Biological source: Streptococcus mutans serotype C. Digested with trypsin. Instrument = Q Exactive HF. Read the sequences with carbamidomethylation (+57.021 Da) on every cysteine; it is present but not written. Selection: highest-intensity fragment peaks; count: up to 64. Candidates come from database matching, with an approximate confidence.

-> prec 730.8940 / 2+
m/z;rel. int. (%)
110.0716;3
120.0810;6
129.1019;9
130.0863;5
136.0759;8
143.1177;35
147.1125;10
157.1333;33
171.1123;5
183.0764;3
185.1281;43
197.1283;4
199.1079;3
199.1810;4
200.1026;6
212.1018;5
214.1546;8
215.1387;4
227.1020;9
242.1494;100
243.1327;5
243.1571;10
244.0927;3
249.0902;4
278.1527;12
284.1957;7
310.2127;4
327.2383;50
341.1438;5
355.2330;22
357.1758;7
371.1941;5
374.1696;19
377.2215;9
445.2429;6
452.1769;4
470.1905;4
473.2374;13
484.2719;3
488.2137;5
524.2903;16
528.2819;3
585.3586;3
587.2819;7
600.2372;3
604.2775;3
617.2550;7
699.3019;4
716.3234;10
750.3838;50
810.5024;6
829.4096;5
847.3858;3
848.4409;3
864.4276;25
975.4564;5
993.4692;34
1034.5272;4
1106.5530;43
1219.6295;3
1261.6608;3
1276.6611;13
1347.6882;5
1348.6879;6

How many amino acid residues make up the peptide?
Number of residues: 13.

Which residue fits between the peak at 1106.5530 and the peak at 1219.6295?
Spacing 113.0765 -> leucine or isoleucine (L/I), residue mass 113.0841.

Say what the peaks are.
147.1125 y1 +K, 278.1527 y2 +M, 377.2215 y3 +V, 524.2903 y4 +F, 750.3838 y6 +PE, 864.4276 y7 +N, 993.4692 y8 +E, 1106.5530 y9 +I, 1219.6295 y10 +I, 1276.6611 y11 +G, 1347.6882 y12 +A, 185.1281 b2 +IA, 242.1494 b3 +G, 355.2330 b4 +I, 129.1019 y1-H2O, 130.0863 y1-NH3, 975.4564 y8-H2O, 157.1333 a2, 214.1546 a3, 327.2383 a4, 143.1177 int GI-CO, 171.1123 int GI, 199.1079 int PE-CO, 212.1018 int NP, 215.1387 int IE-CO, 227.1020 int PE, 243.1327 int IE, 244.0927 int EN, 284.1957 int GII, 341.1438 int ENP, 357.1758 int IEN, 374.1696 int PEF, 470.1905 int ENPE, 473.2374 int PEFV, 488.2137 int NPEF, 604.2775 int PEFVM, 120.0810 Imm-F, 1348.6879 y12 isotope

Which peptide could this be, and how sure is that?
IAGIIENPEFVMK
Confidence in the match: near certain, 99%